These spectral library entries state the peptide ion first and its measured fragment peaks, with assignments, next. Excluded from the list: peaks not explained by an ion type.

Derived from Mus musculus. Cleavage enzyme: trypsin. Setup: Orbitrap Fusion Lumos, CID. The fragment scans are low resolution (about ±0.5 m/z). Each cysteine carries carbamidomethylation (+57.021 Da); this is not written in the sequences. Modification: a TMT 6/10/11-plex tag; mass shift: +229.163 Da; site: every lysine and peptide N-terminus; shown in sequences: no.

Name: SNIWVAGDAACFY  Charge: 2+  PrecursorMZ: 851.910
329.15 <1055> (y2)
489.20 <2172> (y3)
544.23 <3000> (b3)
560.20 <864> (y4)
631.23 <875> (y5)
730.33 <3972> (b4)
803.16 <3340> (y7)
829.48 <10000> (b5)
842.99 <2605> (precursor-H2O^2)
874.19 <5479> (y8)
900.44 <3772> (b6)
957.57 <1135> (b7)
973.35 <3586> (y9)
1072.46 <2014> (b8)
1143.47 <2369> (b9)
1159.38 <3162> (y10)
1214.61 <5137> (b10)
1374.66 <2891> (b11)
Confidence: almost certain, 99%